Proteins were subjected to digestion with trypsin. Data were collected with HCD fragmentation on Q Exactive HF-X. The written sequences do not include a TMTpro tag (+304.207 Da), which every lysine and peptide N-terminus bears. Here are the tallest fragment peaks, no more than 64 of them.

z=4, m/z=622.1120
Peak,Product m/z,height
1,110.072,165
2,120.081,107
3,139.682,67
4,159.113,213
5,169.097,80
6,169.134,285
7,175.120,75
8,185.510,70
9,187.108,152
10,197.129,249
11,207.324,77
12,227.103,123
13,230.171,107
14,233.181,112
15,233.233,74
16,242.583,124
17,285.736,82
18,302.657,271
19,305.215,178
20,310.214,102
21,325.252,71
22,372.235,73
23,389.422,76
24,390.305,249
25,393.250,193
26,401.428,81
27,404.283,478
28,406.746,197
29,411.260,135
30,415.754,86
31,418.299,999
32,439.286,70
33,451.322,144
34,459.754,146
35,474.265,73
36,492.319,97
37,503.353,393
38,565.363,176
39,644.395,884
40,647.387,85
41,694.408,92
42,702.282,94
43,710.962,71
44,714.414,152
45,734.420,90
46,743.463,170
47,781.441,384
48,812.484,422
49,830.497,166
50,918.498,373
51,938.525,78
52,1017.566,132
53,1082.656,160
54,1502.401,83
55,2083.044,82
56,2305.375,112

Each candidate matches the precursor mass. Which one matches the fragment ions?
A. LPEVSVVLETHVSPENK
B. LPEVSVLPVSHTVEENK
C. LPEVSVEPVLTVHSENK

Option C, LPEVSVEPVLTVHSENK. Matched b and y ions by option: 7 for A, 7 for B and 12 for C.

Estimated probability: 99%
Peak annotations:
* 110.072 = imm H
* 159.113 = internal-VS-CO
* 169.097 = internal-VS-H2O
* 169.134 = internal-PV-CO
* 187.108 = internal-VS
* 197.129 = internal-PV
* 227.103 = internal-PE
* 305.215 = tag ion
* 310.214 = internal-PVL
* 390.305 = a1
* 411.260 = internal-PVLT
* 418.299 = b1
* 451.322 = y1
* 459.754 = y5^2
* 565.363 = y2
* 644.395 = b3
* 647.387 = internal-PVLTVH
* 694.408 = y3
* 714.414 = y10^2
* 743.463 = b4
* 781.441 = y4
* 812.484 = b5-H2O
* 830.497 = b5
* 918.498 = y5
* 1017.566 = y6